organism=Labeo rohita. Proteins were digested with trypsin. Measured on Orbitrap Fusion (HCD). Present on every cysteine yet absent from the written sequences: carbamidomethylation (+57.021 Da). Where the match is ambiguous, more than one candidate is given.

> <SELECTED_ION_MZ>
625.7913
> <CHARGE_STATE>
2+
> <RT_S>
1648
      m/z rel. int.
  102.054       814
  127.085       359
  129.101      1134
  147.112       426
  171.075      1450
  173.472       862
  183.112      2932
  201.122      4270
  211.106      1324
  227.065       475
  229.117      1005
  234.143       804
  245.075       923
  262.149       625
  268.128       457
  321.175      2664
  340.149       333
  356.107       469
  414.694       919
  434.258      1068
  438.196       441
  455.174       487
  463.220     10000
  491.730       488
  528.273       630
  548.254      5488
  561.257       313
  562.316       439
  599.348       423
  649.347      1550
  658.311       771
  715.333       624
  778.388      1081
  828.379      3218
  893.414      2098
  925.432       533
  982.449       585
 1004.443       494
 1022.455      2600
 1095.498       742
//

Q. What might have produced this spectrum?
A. EVEDESQISSK
ID confidence: very high, 99%
Alternatives: nothing close

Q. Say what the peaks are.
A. 147.112 -> y1, 234.143 -> y2, 321.175 -> y3, 434.258 -> y4, 562.316 -> y5, 649.347 -> y6, 778.388 -> y7, 893.414 -> y8, 1022.455 -> y9, 229.117 -> b2, 129.101 -> y1-H2O, 1004.443 -> y9-H2O, 211.106 -> b2-H2O, 340.149 -> b3-H2O, 455.174 -> b4-H2O, 102.054 -> a1, 201.122 -> a2

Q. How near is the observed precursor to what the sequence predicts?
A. Using the theoretical m/z of 625.7910, one obtains an error of +0.5 ppm.

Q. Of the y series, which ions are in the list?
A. y1, y2, y3, y4, y5, y6, y7, y8 and y9.